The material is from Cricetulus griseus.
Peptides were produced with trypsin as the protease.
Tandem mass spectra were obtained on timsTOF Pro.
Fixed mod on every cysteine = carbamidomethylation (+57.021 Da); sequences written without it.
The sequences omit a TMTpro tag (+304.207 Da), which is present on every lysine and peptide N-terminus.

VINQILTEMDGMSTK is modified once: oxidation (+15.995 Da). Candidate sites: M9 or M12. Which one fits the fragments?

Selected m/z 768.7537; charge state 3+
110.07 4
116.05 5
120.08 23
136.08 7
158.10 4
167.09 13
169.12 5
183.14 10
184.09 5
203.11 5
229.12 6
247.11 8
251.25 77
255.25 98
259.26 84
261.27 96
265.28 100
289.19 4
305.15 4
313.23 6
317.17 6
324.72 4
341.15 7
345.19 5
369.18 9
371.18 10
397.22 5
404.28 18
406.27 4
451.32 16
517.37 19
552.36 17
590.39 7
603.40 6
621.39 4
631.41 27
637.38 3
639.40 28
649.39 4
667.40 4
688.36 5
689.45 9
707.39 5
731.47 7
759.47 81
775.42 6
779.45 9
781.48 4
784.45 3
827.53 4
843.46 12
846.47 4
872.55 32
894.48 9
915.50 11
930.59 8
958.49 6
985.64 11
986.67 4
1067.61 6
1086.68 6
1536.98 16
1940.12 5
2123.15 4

M12 is the site: VINQILTEMDGM(ox)STK. y5 at 843.46 and y6 at 958.49 will fit M12 but will not fit M9.

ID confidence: very high
Fragment matches: 759.47 is b4; 872.55 is b5; 639.40 is y3; 631.41 is b3; 517.37 is b2; 404.28 is b1; 552.36 is y2; 451.32 is y1; 843.46 is y5; 985.64 is b6; 894.48 is y6-CH4SO; 779.45 is y5-CH4SO; 731.47 is a4; 1086.68 is b7; 958.49 is y6; 621.39 is y3-H2O